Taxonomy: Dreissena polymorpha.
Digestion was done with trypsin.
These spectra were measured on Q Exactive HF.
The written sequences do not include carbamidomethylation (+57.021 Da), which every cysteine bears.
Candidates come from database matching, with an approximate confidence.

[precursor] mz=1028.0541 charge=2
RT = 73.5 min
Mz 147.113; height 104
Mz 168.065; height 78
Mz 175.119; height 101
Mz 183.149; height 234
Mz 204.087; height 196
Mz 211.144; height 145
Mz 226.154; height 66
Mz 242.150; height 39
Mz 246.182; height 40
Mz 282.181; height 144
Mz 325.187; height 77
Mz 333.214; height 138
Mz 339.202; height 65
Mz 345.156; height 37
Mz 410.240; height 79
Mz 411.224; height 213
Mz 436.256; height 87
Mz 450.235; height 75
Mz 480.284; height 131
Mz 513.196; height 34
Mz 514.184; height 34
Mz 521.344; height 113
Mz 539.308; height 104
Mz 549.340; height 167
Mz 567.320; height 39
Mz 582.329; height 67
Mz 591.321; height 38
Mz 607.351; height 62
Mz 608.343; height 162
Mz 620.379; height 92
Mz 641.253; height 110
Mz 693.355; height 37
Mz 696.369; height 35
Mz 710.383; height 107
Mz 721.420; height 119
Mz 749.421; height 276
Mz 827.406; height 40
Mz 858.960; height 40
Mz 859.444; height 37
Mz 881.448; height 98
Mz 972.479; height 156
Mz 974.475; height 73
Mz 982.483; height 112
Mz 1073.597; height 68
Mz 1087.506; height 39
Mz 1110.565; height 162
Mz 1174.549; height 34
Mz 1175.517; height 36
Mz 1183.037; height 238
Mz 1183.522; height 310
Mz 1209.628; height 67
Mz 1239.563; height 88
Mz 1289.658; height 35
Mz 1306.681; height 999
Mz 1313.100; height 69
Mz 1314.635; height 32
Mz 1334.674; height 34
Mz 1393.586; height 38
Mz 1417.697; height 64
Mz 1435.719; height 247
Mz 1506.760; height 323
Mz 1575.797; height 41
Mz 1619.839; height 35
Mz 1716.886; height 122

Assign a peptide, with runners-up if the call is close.
* [Gln->pyro-Glu]-QVKPIAEPVQTCIQFSVK | high

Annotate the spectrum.
147.113: y1, 183.149: int(PI-CO), 211.144: int(PI), 226.154: int(KP), 242.150: int(IQ), 246.182: y2, 282.181: int(PIA), 325.187: int(PVQ), 333.214: y3, 339.202: b3, 411.224: int(PIAE), 436.256: b4, 480.284: y4, 521.344: a5, 549.340: b5, 591.321: y5-NH3, 608.343: y5, 620.379: b6, 721.420: y6, 749.421: b7, 858.960: y15^2, 881.448: y7, 982.483: y8, 1073.597: b10, 1110.565: y9, 1209.628: y10, 1289.658: y11-NH3, 1306.681: y11, 1334.674: b12, 1417.697: y12-H2O, 1435.719: y12, 1506.760: y13, 1575.797: b14, 1619.839: y14, 1716.886: y15